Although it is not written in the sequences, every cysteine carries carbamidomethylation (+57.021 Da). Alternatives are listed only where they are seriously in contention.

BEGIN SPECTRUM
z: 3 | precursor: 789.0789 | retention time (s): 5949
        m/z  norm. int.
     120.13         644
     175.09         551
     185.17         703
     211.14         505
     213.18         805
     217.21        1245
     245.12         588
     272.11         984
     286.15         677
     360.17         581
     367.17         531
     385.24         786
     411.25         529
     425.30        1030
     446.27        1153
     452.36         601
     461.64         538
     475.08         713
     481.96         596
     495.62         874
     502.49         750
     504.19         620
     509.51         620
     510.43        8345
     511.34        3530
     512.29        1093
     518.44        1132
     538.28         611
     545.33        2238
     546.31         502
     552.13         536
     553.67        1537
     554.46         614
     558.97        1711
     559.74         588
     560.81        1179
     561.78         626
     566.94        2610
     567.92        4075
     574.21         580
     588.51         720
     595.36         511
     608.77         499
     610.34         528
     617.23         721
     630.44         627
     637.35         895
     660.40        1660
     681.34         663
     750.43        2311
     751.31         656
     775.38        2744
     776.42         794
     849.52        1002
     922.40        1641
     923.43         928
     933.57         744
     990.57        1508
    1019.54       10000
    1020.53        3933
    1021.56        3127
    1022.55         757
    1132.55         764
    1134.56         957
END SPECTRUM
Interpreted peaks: y1 +R (175.09); y4 +TVA (446.27); y5 +V (545.33); y6 +D (660.40); y7 +D (775.38); y8 +F (922.40); y9 +P (1019.54); y9++ (510.43); y10 +L (1132.55); y10++ (566.94); b6 (637.35); b7 +I (750.43); b8 +V (849.52); b8++ (425.30); b11 +GDL (1134.56); b11++ (567.92); b11-H2O++ (558.97); Imm-F (120.13); y5 13C (546.31); b7 13C (751.31); y7 13C (776.42); y8 13C (923.43); y9 13C (1020.53)
Proposed sequence: GHEQGQIVGDLVLPFDDVTVAR
Match confidence: 99%
Mods: none
Formula: C104H165N29O34
Monoisotopic mass: 2364.2074 Da
Mass error: +3.2 ppm
Intensity explained: 59%
Neutral mass: 2364.215 Da
Residues whose order the peaks leave open: G1-Q6, G9-L11, T19-A21

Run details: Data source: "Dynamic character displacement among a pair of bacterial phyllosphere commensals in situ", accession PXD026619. Species in the dataset: Rhizobium sp. Leaf68 and Sphingomonas sp. Leaf257. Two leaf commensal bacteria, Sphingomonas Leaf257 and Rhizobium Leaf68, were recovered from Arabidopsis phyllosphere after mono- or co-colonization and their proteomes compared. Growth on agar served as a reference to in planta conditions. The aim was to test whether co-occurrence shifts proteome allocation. Cleaved with trypsin. Instrument = Orbitrap Fusion; fragmentation = HCD. MS2 resolution: low (0.5 m/z tolerance).